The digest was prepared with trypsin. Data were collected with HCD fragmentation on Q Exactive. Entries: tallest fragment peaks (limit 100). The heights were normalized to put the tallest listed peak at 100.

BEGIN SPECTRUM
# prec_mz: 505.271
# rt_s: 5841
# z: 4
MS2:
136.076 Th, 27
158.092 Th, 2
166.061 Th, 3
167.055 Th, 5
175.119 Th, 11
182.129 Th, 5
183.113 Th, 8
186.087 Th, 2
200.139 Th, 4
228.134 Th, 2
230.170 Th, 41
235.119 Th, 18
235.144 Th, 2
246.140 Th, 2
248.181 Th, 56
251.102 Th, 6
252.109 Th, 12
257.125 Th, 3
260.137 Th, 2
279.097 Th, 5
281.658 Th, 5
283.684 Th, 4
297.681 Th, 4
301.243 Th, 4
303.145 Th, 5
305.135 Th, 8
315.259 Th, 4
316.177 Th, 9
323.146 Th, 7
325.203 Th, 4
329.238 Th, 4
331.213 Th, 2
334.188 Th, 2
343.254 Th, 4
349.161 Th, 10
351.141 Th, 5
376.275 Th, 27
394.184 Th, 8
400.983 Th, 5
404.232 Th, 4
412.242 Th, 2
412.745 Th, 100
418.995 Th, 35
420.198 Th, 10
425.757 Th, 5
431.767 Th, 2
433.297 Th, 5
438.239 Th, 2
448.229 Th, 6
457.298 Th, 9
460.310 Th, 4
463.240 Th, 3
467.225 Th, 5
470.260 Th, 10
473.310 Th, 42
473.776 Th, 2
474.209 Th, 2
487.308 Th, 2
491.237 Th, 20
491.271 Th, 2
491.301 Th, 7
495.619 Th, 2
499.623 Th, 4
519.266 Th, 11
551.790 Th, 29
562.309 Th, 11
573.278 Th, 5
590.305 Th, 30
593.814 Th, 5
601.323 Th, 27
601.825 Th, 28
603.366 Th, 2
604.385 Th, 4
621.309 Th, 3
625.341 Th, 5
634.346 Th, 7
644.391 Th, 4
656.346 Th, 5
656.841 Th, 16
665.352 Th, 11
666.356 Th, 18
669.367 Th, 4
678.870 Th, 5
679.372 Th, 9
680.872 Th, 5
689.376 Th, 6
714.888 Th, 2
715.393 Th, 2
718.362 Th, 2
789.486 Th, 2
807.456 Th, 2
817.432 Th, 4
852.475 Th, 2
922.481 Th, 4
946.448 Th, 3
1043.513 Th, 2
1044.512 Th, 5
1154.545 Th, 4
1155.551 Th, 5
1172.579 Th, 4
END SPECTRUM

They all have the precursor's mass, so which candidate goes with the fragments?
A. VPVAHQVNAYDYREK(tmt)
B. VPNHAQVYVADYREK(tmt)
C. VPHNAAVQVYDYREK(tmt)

Select C (VPHNAAVQVYDYREK(tmt)).

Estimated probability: 0.99
Fragment ions: {"136.076": "Imm-Y", "230.170": "whole tag", "257.125": "int. NAA", "260.137": "b5 2+", "316.177": "b3-H2O", "323.146": "int. HNA", "331.213": "y3 2+", "334.188": "b3", "349.161": "int. PHN", "376.275": "y1", "394.184": "int. HNAA", "404.232": "y4-NH3 2+", "412.745": "y4 2+", "420.198": "int. PHNA", "448.229": "b4", "470.260": "y5 2+", "487.308": "y2-H2O", "491.237": "int. PHNAA", "491.271": "a5", "519.266": "b5", "551.790": "y6 2+", "562.309": "a6", "573.278": "b6-NH3", "590.305": "b6", "601.323": "y7 2+", "601.825": "y7 2+ isotope", "644.391": "y3-NH3", "656.346": "y8-H2O 2+", "656.841": "y8-NH3 2+", "665.352": "y8 2+", "689.376": "b7", "714.888": "y9 2+", "715.393": "y9 2+ isotope", "807.456": "y4-NH3", "817.432": "b8", "922.481": "y5-NH3"}